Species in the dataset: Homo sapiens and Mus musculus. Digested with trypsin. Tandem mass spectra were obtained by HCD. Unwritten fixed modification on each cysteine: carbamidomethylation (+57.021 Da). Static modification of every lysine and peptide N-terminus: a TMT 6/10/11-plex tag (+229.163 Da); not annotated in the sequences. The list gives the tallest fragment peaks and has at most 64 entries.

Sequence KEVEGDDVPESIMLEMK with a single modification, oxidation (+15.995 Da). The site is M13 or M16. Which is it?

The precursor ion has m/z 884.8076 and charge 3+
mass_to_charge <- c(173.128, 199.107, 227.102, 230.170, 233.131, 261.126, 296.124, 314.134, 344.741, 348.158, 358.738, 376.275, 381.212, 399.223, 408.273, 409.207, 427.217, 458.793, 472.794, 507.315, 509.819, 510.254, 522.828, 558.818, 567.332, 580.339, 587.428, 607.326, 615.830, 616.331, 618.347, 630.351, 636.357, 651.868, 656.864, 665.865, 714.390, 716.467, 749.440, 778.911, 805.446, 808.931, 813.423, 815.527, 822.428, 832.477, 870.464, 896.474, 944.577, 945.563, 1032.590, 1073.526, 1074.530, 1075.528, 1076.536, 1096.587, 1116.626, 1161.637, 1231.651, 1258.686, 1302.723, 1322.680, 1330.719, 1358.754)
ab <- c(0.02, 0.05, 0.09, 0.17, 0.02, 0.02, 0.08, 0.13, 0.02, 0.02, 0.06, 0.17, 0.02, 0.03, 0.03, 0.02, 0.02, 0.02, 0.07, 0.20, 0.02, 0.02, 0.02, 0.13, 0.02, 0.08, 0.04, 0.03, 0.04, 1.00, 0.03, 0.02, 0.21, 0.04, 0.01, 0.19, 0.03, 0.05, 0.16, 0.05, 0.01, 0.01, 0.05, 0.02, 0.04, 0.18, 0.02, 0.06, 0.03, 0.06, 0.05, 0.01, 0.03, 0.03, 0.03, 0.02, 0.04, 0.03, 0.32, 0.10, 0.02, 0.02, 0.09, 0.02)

Evidence: y2 at 507.315, y3 at 636.357 and y4 at 749.440. Fits M13. Does not fit M16. It sits on M13: KEVEGDDVPESIM[+15.9949]LEMK.

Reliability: very high
Marked peaks: 199.107 int. PE-CO, 227.102 int. PE, 230.170 whole tag, 233.131 int. IM[+15.9949]-CO, 261.126 int. IM[+15.9949], 296.124 int. PES-H2O, 314.134 int. PES, 348.158 int. SIM[+15.9949], 358.738 b2++, 376.275 y1, 408.273 b3++, 427.217 int. PESI, 472.794 b4++, 507.315 y2, 558.818 b6++, 587.428 b1, 607.326 b7-H2O++, 616.331 b7++, 618.347 y3-H2O, 636.357 y3, 656.864 b8-H2O++, 665.865 b8++, 714.390 b9++, 716.467 b2, 749.440 y4, 778.911 b10++, 813.423 b11-H2O++, 822.428 b11++, 832.477 y5-CH4SO, 870.464 b12-NH3++, 896.474 y5, 944.577 b4, 945.563 y6-CH4SO, 1032.590 y7-CH4SO, 1096.587 y7, 1116.626 b6, 1161.637 y8-CH4SO, 1231.651 b7, 1258.686 y9-CH4SO, 1302.723 a8, 1322.680 y9, 1330.719 b8